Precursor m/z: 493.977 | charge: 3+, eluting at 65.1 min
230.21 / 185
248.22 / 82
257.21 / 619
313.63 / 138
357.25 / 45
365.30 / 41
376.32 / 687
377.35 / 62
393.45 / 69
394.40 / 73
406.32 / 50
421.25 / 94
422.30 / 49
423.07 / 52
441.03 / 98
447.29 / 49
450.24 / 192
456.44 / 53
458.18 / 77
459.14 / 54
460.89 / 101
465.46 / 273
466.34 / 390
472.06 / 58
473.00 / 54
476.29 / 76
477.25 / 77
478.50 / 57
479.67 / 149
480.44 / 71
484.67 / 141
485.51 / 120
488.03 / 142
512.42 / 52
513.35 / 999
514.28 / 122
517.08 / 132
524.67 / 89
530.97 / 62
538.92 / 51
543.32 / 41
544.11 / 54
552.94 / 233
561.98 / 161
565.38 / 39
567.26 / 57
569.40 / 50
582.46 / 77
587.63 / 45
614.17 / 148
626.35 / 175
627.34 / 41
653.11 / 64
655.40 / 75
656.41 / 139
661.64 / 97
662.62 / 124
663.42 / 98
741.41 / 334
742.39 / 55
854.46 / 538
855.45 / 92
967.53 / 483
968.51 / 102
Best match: (tmt)-LLGC(nem)LLHK(tmt) (confidence 99%)
Calculated monoisotopic mass: 1478.9049 Da; Matched intensity: 52%; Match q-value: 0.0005; Species: Mus musculus; Residues whose order the peaks leave open: G3-C4, L6-H7
Matched peaks:
m/z 257.21: y2^2 or b3^2
m/z 313.63: y3^2
m/z 376.32: y1
m/z 377.35: y1+i
m/z 456.44: b2
m/z 484.67: y5^2 or b6^2
m/z 488.03: parent-H2O^3
m/z 513.35: y2 or b3
m/z 552.94: b7^2
m/z 569.40: y7^2
m/z 626.35: y3
m/z 627.34: y3+i
m/z 741.41: b4
m/z 742.39: b4+i
m/z 854.46: b5
m/z 855.45: b5+i
m/z 967.53: y5 or b6

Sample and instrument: Sample from Mus musculus. The proteins underwent trypsin digestion. Precursors were fragmented using CID; instrument: LTQ Orbitrap Velos. Expect fragment mass errors of up to 0.5 m/z.